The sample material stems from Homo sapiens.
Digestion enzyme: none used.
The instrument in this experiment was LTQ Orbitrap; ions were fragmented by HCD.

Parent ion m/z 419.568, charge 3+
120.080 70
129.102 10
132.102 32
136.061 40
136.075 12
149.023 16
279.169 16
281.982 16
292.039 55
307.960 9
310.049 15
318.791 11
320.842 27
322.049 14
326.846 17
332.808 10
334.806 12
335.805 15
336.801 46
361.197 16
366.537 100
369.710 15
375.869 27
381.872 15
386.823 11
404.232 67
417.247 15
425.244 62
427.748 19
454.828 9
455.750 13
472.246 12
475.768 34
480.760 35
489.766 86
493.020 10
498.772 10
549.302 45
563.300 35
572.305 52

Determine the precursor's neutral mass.
The neutral mass is 1255.682 Da, from (m/z − 1.00728) × 3.

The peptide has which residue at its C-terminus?
Leucine or isoleucine [L/I].

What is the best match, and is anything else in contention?
RRFFNKEFL
Match probability: 99%
Lower-ranked matches: none in contention

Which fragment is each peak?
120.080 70 immonium F
129.102 10 unassigned
132.102 32 y1
136.061 40 unassigned
136.075 12 unassigned
149.023 16 unassigned
279.169 16 y2
281.982 16 unassigned
292.039 55 unassigned
307.960 9 unassigned
310.049 15 unassigned
318.791 11 unassigned
320.842 27 unassigned
322.049 14 unassigned
326.846 17 unassigned
332.808 10 unassigned
334.806 12 unassigned
335.805 15 unassigned
336.801 46 unassigned
361.197 16 b5++
366.537 100 unassigned
369.710 15 unassigned
375.869 27 unassigned
381.872 15 unassigned
386.823 11 unassigned
404.232 67 unassigned
417.247 15 unassigned
425.244 62 b6++
427.748 19 unassigned
454.828 9 unassigned
455.750 13 unassigned
472.246 12 unassigned
475.768 34 unassigned
480.760 35 b7-H2O++
489.766 86 b7++
493.020 10 unassigned
498.772 10 unassigned
549.302 45 unassigned
563.300 35 b8++
572.305 52 unassigned

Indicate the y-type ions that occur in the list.
y1 and y2.

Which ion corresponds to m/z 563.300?
Peak at m/z 563.300, assigned b8++: the first 8 residues (RRFFNKEF), charge 2+.

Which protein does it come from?
Cytosolic phospholipase A2 (PLA2G4A, P47712), residues 736 to 744.